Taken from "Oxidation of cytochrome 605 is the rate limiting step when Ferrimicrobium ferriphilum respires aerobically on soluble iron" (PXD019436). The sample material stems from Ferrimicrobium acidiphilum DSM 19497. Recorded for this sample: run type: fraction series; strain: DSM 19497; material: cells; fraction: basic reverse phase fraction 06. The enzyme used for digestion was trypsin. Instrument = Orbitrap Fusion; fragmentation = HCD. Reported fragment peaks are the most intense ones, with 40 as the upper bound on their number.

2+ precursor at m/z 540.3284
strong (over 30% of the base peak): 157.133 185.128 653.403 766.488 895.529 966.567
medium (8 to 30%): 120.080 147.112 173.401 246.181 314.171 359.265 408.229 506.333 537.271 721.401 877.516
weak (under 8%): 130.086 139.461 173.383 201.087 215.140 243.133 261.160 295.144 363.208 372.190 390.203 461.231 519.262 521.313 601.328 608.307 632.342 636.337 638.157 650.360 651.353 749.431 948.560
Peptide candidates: {"LAELFFLVK": "99%"}
Chemical formula: C55H86N10O12
Precursor error: -0.4 ppm
Bond coverage: 8 of 8
Organism: Ferrimicrobium acidiphilum
Precursor neutral mass: 1078.642 Da
Assignments:
* 120.080 = imm F
* 130.086 = y1-NH3
* 147.112 = y1
* 157.133 = a2
* 185.128 = b2
* 201.087 = int(AE)
* 215.140 = int(EL-CO)
* 243.133 = int(EL)
* 246.181 = y2
* 261.160 = int(LF)
* 295.144 = int(FF)
* 314.171 = b3
* 359.265 = y3
* 372.190 = int(ELF-H2O)
* 390.203 = int(ELF)
* 408.229 = int(LFF)
* 506.333 = y4
* 521.313 = int(LFFL)
* 537.271 = int(ELFF)
* 653.403 = y5
* 766.488 = y6
* 877.516 = y7-H2O
* 895.529 = y7
* 948.560 = y8-H2O
* 966.567 = y8